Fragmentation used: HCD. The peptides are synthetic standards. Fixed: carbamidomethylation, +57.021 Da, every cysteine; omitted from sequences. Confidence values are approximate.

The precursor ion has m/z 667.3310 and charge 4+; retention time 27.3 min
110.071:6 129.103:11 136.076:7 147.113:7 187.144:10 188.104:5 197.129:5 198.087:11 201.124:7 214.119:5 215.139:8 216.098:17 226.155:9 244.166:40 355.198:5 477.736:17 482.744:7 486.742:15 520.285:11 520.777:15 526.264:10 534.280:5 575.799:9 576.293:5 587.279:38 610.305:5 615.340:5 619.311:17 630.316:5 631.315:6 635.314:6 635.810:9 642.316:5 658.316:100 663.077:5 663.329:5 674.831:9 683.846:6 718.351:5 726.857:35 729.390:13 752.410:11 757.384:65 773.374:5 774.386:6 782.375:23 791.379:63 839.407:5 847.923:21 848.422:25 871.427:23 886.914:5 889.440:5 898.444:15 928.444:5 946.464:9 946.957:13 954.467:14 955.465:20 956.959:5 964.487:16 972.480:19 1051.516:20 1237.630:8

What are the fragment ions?
ion	m/z
y1	147.113
y2	244.166
y5	615.340
y6	752.410
y8	964.487
y8²⁺	482.744
y9	1051.516
y9²⁺	526.264
y10²⁺	575.799
y11	1237.630
y11²⁺	619.311
y13²⁺	726.857
y14²⁺	791.379
y15²⁺	847.923
y16²⁺	898.444
y17²⁺	955.465
b5	587.279
b6	658.316
b7	757.384
b8	871.427
b9	972.480
b9²⁺	486.742
y1-H2O	129.103
y2-H2O	226.155
y3-H2O	355.198
y8-H2O	946.464
y11-H2O²⁺	610.305
y12-NH3²⁺	674.831
y13-NH3²⁺	718.351
y14-H2O²⁺	782.375
y15-NH3²⁺	839.407
y16-H2O²⁺	889.440
y17-NH3²⁺	946.957
b9-H2O	954.467
b9-H2O²⁺	477.736
b10-H2O²⁺	534.280
b12-H2O²⁺	642.316
a7	729.390
prec-NH3⁴⁺	663.077
internal TI-CO	187.144
internal NT-CO	188.104
internal TI-H2O	197.129
internal NT-H2O	198.087
internal VN	214.119
internal TI	215.139
internal NT	216.098
immonium H	110.071
prec-NH3⁴⁺ 13C	663.329
y15²⁺ 13C	848.422

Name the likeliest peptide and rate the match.
RLDSDAVNTIESQSVSPDHNKEPK, 99%

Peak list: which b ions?
b5, b6, b7, b8 and b9.

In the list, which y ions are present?
y1, y2, y5, y6, y8, y9, y10, y11, y13, y14, y15, y16 and y17.

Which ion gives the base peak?
m/z 658.316, ion b6, the first 6 residues (RLDSDA), charge 1+.

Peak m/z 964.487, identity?
Peak m/z 964.487 -> y8: the last 8 residues (PDHNKEPK), charge 1+.